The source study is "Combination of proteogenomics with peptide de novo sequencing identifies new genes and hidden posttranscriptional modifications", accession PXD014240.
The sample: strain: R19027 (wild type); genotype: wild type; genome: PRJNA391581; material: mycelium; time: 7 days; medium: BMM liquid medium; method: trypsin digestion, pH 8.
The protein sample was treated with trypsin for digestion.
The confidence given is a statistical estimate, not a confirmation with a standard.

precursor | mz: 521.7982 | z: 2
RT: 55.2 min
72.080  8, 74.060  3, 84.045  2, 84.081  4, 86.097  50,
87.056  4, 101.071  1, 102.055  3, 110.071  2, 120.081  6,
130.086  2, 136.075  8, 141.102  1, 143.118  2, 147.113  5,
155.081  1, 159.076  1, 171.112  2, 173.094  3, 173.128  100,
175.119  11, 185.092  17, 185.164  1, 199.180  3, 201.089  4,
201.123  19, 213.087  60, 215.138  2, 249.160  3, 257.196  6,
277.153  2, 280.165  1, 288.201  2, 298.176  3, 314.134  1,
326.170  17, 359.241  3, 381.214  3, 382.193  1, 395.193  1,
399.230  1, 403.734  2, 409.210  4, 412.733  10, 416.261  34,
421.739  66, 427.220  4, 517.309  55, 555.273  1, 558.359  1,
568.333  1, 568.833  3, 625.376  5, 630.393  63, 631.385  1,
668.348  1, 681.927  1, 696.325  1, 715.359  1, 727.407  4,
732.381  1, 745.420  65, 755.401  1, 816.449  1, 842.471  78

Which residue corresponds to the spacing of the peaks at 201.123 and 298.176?
The step is 97.053; proline (P) has residue mass 97.053 and matches it.

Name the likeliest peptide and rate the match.
SLPDLTGALR
Confidence: confident, 99%
Close rivals: none found

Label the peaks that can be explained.
y1 at 175.119; y2 at 288.201; y3 at 359.241; y4 at 416.261; y5 at 517.309; y6 at 630.393; y7 at 745.420; y8 at 842.471; y8 2+ at 421.739; b2 at 201.123; b3 at 298.176; y4-NH3 at 399.230; y7-H2O at 727.407; y8-H2O 2+ at 412.733; b3-H2O at 280.165; b4-H2O at 395.193; a2 at 173.128; int. TG at 159.076; int. PD-CO at 185.092; int. PD at 213.087; int. LT at 215.138; int. LPD at 326.170; int. PDLT at 427.220; int. PDLTGA at 555.273; immonium T at 74.060; immonium L/I at 86.097

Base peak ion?
The peak at m/z 173.128 is the ion a2, which here means the first 2 residues (SL), charge 1+, minus CO.

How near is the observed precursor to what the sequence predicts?
Expected m/z 521.7982; deviation 0.0 ppm.

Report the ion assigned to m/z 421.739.
m/z 421.739 is y8 2+: the last 8 residues (PDLTGALR), charge 2+.